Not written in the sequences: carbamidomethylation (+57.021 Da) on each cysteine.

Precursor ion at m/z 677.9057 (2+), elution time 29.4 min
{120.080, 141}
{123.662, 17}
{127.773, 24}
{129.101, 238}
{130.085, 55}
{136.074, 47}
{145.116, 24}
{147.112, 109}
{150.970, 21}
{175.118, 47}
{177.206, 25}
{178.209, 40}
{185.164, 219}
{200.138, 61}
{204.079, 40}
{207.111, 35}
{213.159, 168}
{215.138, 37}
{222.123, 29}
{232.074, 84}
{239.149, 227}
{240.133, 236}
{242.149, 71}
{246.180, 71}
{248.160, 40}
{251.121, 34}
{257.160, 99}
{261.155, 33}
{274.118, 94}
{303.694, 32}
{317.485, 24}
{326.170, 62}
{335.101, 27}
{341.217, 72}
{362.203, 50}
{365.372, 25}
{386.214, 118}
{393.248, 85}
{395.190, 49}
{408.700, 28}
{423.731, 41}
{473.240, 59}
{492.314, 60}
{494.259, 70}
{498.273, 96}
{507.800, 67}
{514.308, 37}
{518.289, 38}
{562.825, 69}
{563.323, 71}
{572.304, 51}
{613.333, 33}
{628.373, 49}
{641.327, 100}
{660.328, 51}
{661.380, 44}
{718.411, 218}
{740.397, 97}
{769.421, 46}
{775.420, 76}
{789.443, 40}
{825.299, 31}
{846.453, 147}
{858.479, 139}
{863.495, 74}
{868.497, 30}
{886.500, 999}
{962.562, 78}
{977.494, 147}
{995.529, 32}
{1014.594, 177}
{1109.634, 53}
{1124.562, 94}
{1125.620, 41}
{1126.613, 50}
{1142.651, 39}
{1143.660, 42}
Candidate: VLQKPAPEVFVK (near certain)
Share of listed intensity explained: 59% | Bond coverage: 10 of 11 | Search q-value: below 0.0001 | Observed mass: 1353.797 Da | Order not fixed by the main ion series: P7-E8
Peaks accounted for: {"147.112": "y1 +K", "246.180": "y2 +V", "393.248": "y3 +F", "492.314": "y4 +V", "718.411": "y6 +PE", "789.443": "y7 +A", "886.500": "y8 +P", "1014.594": "y9 +K", "507.800": "y9++", "1142.651": "y10 +Q", "628.373": "y11++ +L", "213.159": "b2 +VL", "341.217": "b3 +Q", "863.495": "b8", "962.562": "b9 +V", "1109.634": "b10 +F", "129.101": "y1-H2O", "130.085": "y1-NH3", "868.497": "y8-H2O", "1125.620": "y10-NH3", "562.825": "y10-H2O++", "185.164": "a2", "242.149": "int. LQ", "257.160": "int. QK", "326.170": "int. PEV", "395.190": "int. PAPE", "473.240": "int. PEVF", "494.259": "int. PAPEV", "572.304": "int. PEVFV", "641.327": "int. PAPEVF", "120.080": "immonium F", "563.323": "y10-H2O++ iso1", "1143.660": "y10 iso1"}

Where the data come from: Biological source: Flavobacterium johnsoniae UW101. Protease for the digest: trypsin. Spectrometer: Orbitrap Fusion Lumos.